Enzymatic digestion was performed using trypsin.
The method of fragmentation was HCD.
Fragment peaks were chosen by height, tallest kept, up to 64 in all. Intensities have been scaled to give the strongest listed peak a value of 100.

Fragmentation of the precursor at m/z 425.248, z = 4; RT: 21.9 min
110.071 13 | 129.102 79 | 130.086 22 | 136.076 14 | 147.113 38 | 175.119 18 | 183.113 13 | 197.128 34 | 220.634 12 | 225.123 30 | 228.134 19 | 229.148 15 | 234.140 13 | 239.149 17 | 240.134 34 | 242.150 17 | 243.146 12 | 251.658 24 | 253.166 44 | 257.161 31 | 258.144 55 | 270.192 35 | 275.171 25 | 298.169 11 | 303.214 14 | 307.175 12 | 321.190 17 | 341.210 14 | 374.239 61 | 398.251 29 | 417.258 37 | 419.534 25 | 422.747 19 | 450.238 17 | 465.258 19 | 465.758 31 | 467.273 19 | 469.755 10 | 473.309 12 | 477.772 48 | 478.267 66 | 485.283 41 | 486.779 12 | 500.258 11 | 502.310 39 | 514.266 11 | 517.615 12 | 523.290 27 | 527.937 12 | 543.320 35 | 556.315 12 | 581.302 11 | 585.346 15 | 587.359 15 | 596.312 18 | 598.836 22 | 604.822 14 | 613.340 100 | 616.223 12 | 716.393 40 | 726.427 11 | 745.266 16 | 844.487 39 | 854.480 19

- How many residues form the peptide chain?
  14 residues.

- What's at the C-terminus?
  Lysine, i.e. K.

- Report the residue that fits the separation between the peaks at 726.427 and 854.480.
  Measured gap 128.053 versus residue mass 128.059: a match to glutamine (Q).

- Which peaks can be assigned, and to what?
  m/z 129.102: y(1)-H2O
m/z 130.086: y(1)-NH3
m/z 147.113: y(1)
m/z 228.134: int VQ
m/z 234.140: b(4)-H2O²⁺
m/z 242.150: int QL
m/z 243.146: b(4)²⁺
m/z 253.166: b(2)-NH3
m/z 257.161: y(2)-H2O
m/z 258.144: y(2)-NH3
m/z 270.192: b(2)
m/z 275.171: y(2)
m/z 298.169: b(5)-H2O²⁺
m/z 307.175: b(5)²⁺
m/z 374.239: y(3)
m/z 398.251: b(3)
m/z 422.747: y(7)²⁺
m/z 467.273: b(4)-H2O
m/z 473.309: y(4)
m/z 477.772: y(8)-H2O²⁺
m/z 478.267: y(8)-NH3²⁺
m/z 485.283: b(4)
m/z 486.779: y(8)²⁺
m/z 500.258: int RQSQ
m/z 543.320: y(9)²⁺
m/z 556.315: b(9)²⁺
m/z 585.346: a(5)
m/z 596.312: b(5)-NH3
m/z 598.836: y(10)-NH3²⁺
m/z 604.822: b(10)-NH3²⁺
m/z 613.340: b(5)
m/z 716.393: y(6)
m/z 726.427: b(6)
m/z 844.487: y(7)
m/z 854.480: b(7)

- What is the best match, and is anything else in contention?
  1. LRQSQLQKENVVQK (prob. 99%)

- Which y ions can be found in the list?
  y1, y2, y3, y4, y6, y7, y8 and y9.